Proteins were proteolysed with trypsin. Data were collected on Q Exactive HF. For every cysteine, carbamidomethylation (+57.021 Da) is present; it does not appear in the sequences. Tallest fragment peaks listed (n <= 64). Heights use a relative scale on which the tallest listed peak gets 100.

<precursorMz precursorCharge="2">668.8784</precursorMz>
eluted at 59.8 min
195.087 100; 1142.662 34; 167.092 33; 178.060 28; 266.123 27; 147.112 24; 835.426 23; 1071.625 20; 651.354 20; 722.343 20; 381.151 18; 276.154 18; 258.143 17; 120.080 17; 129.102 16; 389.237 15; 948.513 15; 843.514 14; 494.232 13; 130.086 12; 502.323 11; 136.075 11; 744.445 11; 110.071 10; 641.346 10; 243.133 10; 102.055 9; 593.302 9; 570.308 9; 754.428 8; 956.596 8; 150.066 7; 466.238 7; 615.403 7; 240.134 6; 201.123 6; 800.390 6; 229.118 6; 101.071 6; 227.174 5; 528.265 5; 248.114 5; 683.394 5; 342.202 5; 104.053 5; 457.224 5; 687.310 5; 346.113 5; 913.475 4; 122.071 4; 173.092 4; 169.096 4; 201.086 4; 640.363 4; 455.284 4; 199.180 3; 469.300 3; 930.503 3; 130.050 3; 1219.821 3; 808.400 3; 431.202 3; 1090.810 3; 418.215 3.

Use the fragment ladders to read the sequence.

Charge 2+ and m/z 668.8784 put the neutral mass of the precursor at 1335.742 Da.

y series from the C-terminal end, starting value H2O + H+ (19.018):
y1 147.112: +128.094 = K
y2 276.154: +129.042 = E
y3 389.237: +113.083 = L/I
y4 502.323: +113.086 = L/I
y5 615.403: +113.080 = L/I
y6 744.445: +129.042 = E
y7 843.514: +99.069 = V
y8 956.596: +113.082 = L/I
y9 1071.625: +115.029 = D
y10 1142.662: +71.037 = A
Difference between MH+ and the last y ion: 194.09 = a mass that would fit G + H, or P + P

Start at 1.007 (a proton) and follow the b series from the N-terminus:
b2 195.087: +194.080 = a mass that would fit G + H
b3 266.123: +71.036 = A
b4 381.151: +115.028 = D
b5 494.232: +113.081 = L/I
b6 593.302: +99.070 = V
b7 722.343: +129.041 = E
b8 835.426: +113.083 = L/I
b9 948.513: +113.087 = L/I
What remains between the final b ion and the whole peptide (MH+, less water)? 370.23 = a gap that this step does not resolve

Putting the steps together: [194.080 Da]ADLVELLLEK. This is not a full sequence. Each L may be isoleucine.

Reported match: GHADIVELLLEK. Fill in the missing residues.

194.080: GH, 194.080 by calculation
Its calculated mass is 1335.740 Da, and the precursor gives 1335.742.

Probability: 99%
Ion assignments:
mz,ion
102.055,imm E
110.071,imm H
129.102,y1-H2O
130.086,y1-NH3
147.112,y1
167.092,a2
195.087,b2
199.180,int(LL-CO)
201.123,int(DI-CO)
227.174,int(LL)
229.118,int(DI)
243.133,int(EL)
248.114,b3-H2O
258.143,y2-H2O
266.123,b3
276.154,y2
342.202,int(IVE)
381.151,b4
389.237,y3
418.215,b8²⁺
455.284,int(IVEL)
457.224,int(DIVE)
466.238,a5
469.300,int(ELLL)
494.232,b5
502.323,y4
593.302,b6
615.403,y5
640.363,y11²⁺
722.343,b7
744.445,y6
835.426,b8
843.514,y7
930.503,b9-H2O
948.513,b9
956.596,y8
1071.625,y9
1142.662,y10